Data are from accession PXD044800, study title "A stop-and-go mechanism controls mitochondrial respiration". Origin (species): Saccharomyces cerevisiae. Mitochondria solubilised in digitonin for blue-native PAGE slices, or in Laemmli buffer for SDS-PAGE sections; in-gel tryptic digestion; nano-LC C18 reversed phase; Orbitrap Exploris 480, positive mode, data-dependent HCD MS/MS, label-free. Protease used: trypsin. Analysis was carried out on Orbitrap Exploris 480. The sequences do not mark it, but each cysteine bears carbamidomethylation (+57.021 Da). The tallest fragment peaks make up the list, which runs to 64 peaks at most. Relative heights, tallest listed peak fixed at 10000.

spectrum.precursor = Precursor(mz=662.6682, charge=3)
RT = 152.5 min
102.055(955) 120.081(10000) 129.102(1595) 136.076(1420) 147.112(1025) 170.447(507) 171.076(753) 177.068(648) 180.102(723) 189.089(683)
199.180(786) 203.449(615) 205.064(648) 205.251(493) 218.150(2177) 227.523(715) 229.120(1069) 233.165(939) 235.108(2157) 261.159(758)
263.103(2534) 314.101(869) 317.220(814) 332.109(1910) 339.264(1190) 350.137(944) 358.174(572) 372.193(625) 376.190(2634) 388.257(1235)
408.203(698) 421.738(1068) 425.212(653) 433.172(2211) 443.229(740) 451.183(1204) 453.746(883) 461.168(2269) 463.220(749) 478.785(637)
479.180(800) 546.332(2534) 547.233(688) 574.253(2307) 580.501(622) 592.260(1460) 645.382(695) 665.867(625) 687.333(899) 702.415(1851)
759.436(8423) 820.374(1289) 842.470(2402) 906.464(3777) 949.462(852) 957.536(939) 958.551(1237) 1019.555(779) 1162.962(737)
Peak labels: 147.112 is y1 +K, 218.150 is y2 +A, 317.220 is y3 +V, 388.257 is y4 +A, 546.332 is y6 +SA, 645.382 is y7 +V, 702.415 is y8 +G, 759.436 is y9 +G, 906.464 is y10 +M[Oxidation], 453.746 is y10^2, 1019.555 is y11 +L, 332.109 is b3 +ESN[Deamidated], 479.180 is b4 +F, 592.260 is b5 +L, 820.374 is b7 +ID, 129.102 is y1-H2O, 842.470 is y10-CH4SO, 421.738 is y10-CH4SO^2, 314.101 is b3-H2O, 461.168 is b4-H2O, 574.253 is b5-H2O, 687.333 is b6-H2O, 102.055 is a1, 189.089 is a2, 451.183 is a4, 177.068 is M[Oxidation]G-CO internal, 205.064 is M[Oxidation]G internal, 229.120 is ID internal, 233.165 is FL-CO internal, 235.108 is N[Deamidated]F-CO internal, 261.159 is FL internal, 263.103 is N[Deamidated]F internal, 350.137 is SN[Deamidated]F internal, 376.190 is N[Deamidated]FL internal, 463.220 is SN[Deamidated]FL internal, 120.081 is Imm-F
Proposed sequence: ESN[Deamidated]FLIDFLM[Oxidation]GGVSAAVAK - 95%
Elemental formula: C89H140N20O29S
Calculated monoisotopic mass: 1984.9816 Da
Matched intensity: 78%
Protein: ADP,ATP carrier protein 2 (PET9, P18239)
Protein positions: 20-38
Order taken from the database: E1-N3, I6-D7, S14-A15